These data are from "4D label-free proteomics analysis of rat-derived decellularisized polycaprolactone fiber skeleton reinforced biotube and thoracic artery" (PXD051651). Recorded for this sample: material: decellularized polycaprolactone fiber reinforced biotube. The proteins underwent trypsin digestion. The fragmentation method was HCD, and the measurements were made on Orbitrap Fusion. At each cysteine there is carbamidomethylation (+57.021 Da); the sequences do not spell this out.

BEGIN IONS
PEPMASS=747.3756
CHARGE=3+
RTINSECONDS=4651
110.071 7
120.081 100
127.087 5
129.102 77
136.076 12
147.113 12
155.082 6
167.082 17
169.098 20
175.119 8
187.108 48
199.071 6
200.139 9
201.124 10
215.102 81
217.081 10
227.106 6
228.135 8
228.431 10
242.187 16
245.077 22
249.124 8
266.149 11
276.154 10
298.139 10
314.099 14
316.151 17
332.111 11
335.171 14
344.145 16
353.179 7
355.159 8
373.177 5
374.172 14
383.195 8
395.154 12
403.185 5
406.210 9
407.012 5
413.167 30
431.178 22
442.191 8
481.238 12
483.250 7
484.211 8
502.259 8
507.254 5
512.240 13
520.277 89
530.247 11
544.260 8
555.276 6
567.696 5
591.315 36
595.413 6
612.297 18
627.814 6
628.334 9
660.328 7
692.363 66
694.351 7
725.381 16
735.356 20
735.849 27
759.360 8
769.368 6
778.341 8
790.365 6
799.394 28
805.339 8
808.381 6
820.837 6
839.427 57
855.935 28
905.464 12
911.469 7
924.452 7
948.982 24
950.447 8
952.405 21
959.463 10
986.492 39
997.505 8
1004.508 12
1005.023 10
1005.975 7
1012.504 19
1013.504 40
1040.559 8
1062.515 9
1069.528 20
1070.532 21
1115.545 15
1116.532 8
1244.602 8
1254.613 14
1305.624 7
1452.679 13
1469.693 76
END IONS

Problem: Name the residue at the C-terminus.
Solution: Lysine, symbol K.

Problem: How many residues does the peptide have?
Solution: Residues: 19.

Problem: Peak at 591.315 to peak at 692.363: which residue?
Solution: Subtraction gives 101.048, which matches the residue mass of threonine (T) (101.048).

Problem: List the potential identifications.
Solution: VN[+0.9840]ESVIKPEQEFFTAPFEK
How sure: 0.85

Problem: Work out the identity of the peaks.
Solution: 120.081 -> imm. F, 520.277 -> y_4, 215.102 -> b_2, 129.102 -> y_1-H2O, 1469.693 -> y_12, 692.363 -> y_6, 839.427 -> y_7, 187.108 -> a_2, 1013.504 -> y_17++, 986.492 -> y_8, 591.315 -> y_5, 413.167 -> b_4-H2O, 855.935 -> y_14++, 799.394 -> y_13++, 948.982 -> y_16++, 431.178 -> b_4, 245.077 -> int(N[+0.9840]E), 735.356 -> y_12++, 169.098 -> int(AP), 316.151 -> a_3, 344.145 -> b_3, 242.187 -> int(IK), 1115.545 -> y_9, 374.172 -> int(PFE), 314.099 -> int(N[+0.9840]ES-H2O), 1254.613 -> b_11, 1452.679 -> y_12-NH3, 512.240 -> b_5-H2O, 905.464 -> y_15++, 147.113 -> y_1, 1004.508 -> y_17-H2O++, 530.247 -> b_5, 332.111 -> int(N[+0.9840]ES), 217.081 -> int(ES), 276.154 -> y_2, 1062.515 -> y_18-NH3++, 355.159 -> int(PEQ), 778.341 -> int(PEQEFF), 997.505 -> b_9, 502.259 -> y_4-H2O, 249.124 -> int(FT), 627.814 -> b_11++, 199.071 -> int(ES-H2O), 403.185 -> a_4